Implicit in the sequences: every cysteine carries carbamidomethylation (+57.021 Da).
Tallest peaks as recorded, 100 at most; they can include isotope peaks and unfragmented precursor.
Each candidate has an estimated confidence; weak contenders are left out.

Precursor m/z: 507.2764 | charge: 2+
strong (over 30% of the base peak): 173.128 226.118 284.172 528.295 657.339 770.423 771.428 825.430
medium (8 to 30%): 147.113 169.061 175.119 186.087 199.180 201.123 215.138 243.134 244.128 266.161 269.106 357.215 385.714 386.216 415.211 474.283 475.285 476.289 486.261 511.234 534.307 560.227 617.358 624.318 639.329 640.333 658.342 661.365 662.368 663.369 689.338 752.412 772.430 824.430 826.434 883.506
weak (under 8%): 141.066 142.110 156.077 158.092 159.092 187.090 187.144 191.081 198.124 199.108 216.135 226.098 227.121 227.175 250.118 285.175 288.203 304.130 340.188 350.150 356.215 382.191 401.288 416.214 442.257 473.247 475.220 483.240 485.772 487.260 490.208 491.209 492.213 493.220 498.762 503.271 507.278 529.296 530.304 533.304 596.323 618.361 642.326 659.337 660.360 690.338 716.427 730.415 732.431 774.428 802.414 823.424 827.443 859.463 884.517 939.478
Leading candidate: (carb)-SILEIMHK
ID confidence: almost certain, 99%
PTMs: carbamylation on the N-terminus | Calculated monoisotopic mass: 1012.5376 Da | Precursor error: +0.7 ppm | Share of listed intensity explained: 55% | Protein match: Insulin-like growth factor 2 mRNA-binding protein 3 (IGF2BP3, O00425) | Position in protein: 259-266 | Taxon: Homo sapiens | Order taken from the database: none
Peaks accounted for: 147.113 -> y1 | 199.180 -> IL-CO internal | 215.138 -> LE-CO internal | 216.135 -> a2 | 226.118 -> b2-H2O | 227.121 -> b2-H2O M+1 | 227.175 -> IL internal | 243.134 -> LE internal | 244.128 -> b2 | 266.161 -> y2-H2O | 269.106 -> MH internal | 284.172 -> y2 | 285.175 -> y2 M+1 | 356.215 -> ILE internal | 357.215 -> b3 | 382.191 -> IMH internal | 385.714 -> y6 2+ | 386.216 -> y6 2+ M+1 | 415.211 -> y3 | 416.214 -> y3 M+1 | 442.257 -> y7 2+ | 487.260 -> LEIM internal | 498.762 -> p-NH3 2+ | 507.278 -> p 2+ | 511.234 -> EIMH internal | 528.295 -> y4 | 529.296 -> y4 M+1 | 530.304 -> y4 M+2 | 639.329 -> y5-H2O | 640.333 -> y5-H2O M+1 | 657.339 -> y5 | 658.342 -> y5 M+1 | 752.412 -> y6-H2O | 770.423 -> y6 | 771.428 -> y6 M+1 | 772.430 -> y6 M+2 | 883.506 -> y7 | 884.517 -> y7 M+1

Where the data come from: The sample comes from Homo sapiens. Conditions of this sample: strain: NB4; material: cells; medium: RPMI-1640; method: label-free nanoLC-MS/MS, Q Exactive, Top10 HCD. Proteins were digested with trypsin. Fragmentation technique: HCD.